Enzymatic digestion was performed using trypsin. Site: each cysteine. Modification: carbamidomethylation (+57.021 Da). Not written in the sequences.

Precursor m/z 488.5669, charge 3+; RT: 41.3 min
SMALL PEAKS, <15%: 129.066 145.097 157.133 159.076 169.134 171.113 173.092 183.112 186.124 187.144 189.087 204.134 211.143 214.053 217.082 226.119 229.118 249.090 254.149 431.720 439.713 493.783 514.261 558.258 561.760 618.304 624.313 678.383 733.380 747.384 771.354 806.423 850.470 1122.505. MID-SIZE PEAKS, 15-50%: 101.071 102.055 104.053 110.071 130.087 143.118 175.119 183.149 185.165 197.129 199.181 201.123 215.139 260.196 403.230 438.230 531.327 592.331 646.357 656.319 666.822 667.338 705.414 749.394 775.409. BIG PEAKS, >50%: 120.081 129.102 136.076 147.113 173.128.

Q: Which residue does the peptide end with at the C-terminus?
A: Lysine, written K.

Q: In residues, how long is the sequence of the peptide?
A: 13 amino acid residues.

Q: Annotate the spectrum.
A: y1 +K 147.11 | y5 531.33 | y6 +D 646.36 | y7 +E 775.41 | y10 +SEM 1122.51 | y10++ 561.76 | y11++ +L 618.30 | y12++ +P 666.82 | b5 558.26 | y1-H2O 129.10 | y1-NH3 130.09 | y2-NH3 201.12 | E immonium 102.06 | M immonium 104.05

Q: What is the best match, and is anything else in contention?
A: MPLSEMEDANKAK, almost certain

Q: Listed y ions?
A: y1, y5, y6, y7, y10, y11 and y12.